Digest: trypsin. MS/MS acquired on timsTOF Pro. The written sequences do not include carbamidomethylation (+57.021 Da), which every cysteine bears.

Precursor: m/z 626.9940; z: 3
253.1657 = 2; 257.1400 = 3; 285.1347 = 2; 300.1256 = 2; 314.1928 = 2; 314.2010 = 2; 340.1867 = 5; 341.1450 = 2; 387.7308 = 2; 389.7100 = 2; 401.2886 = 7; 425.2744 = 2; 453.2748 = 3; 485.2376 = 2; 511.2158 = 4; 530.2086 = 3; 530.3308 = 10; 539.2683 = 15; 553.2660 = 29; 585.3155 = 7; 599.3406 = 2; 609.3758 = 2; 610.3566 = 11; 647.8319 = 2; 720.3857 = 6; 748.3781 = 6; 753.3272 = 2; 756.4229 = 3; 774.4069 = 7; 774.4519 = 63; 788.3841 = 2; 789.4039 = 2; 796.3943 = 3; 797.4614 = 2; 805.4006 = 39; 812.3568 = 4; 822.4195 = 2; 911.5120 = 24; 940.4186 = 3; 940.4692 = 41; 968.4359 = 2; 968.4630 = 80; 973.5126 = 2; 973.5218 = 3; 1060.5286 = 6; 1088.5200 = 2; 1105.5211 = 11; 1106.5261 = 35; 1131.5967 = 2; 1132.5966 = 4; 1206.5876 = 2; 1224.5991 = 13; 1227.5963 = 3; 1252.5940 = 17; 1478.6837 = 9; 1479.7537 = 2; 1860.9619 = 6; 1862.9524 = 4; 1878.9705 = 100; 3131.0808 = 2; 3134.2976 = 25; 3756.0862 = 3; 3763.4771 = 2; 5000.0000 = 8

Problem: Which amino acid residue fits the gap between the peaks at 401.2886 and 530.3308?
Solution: For a gap of 129.0422, the match is glutamate (E), with residue mass 129.0426.

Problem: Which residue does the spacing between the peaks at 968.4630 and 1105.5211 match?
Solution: The spacing comes out at 137.0581. That corresponds to histidine (H), residue mass 137.0589.

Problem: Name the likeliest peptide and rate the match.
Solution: IREWYGYHFPELIR, secure, 99%

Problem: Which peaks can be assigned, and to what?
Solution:
1878.9705	precursor
968.4630	b(7)
774.4519	y(6)
940.4692	a(7)
805.4006	b(6)
553.2660	b(8)++
911.5120	y(7)
1252.5940	b(9)
1224.5991	a(9)
1105.5211	b(8)
610.3566	y(5)-NH3
530.3308	y(4)
1478.6837	b(11)
401.2886	y(3)
585.3155	b(4)
720.3857	a(5)
748.3781	b(5)
340.1867	int PEL
453.2748	int PELI
257.1400	int HF-CO
796.3943	b(12)++
253.1657	b(2)-NH3
609.3758	y(5)-H2O
387.7308	y(6)++
647.8319	y(10)++
1131.5967	y(9)
314.1928	y(5)++
285.1347	int HF

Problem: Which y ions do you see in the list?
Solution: y3, y4, y5, y6, y7, y9 and y10.

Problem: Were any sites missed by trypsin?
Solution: Yes, 1; the enzyme did not cut after R2.